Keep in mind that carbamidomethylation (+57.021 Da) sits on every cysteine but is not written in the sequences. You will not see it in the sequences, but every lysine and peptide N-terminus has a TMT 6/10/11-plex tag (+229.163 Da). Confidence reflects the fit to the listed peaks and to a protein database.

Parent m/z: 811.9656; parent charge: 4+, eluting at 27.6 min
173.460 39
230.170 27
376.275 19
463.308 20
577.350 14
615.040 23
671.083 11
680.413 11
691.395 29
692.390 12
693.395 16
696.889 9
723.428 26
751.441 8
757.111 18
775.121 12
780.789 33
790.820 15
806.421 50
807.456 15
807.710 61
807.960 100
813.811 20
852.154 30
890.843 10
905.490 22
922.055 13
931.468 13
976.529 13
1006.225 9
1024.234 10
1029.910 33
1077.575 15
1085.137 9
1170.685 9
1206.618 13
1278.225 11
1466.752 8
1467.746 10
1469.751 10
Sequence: ILRPGGCLFLKEPVETAVDNNSK, probability 90%
Modifications: only the fixed ones | Formula: C136[13C]12H245N34[15N]3O41S | Intensity explained: 70% | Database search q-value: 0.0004 | Source protein: Anamorsin (CIAPIN1, Q6FI81) | Residues: 86-108 | Organism: Homo sapiens | Precursor neutral mass: 3243.833 Da | Order not fixed by the main ion series: I1-E12, P13-V14
Labelled peaks: intact tag at 230.170, y(1) at 376.275, y(2) at 463.308, y(3) at 577.350, b(12)^3 at 615.040, b(14)^3 at 680.413, y(4) at 691.395, b(15)^3 at 723.428, b(16)^3 at 757.111, b(17)^3 at 780.789, y(5) at 806.421, precursor-18^4 at 807.456, precursor-17^4 at 807.710, precursor-17^4+i at 807.960, b(18)^3 at 813.811, b(19)^3 at 852.154, y(6) at 905.490, b(12)^2 at 922.055, y(7) at 976.529, y(8) at 1077.575, b(17)^2 at 1170.685, y(9) at 1206.618

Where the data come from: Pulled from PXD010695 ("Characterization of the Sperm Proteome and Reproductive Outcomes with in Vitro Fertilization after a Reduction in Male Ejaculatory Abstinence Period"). The specimen is from Homo sapiens. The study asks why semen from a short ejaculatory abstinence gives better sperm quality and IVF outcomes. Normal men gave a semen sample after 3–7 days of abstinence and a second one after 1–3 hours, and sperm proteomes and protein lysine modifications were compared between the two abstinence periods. Recorded for this sample: material: sperm from semen; clinical group: normal. The digesting enzyme was trypsin. Instrument: Orbitrap Fusion, HCD.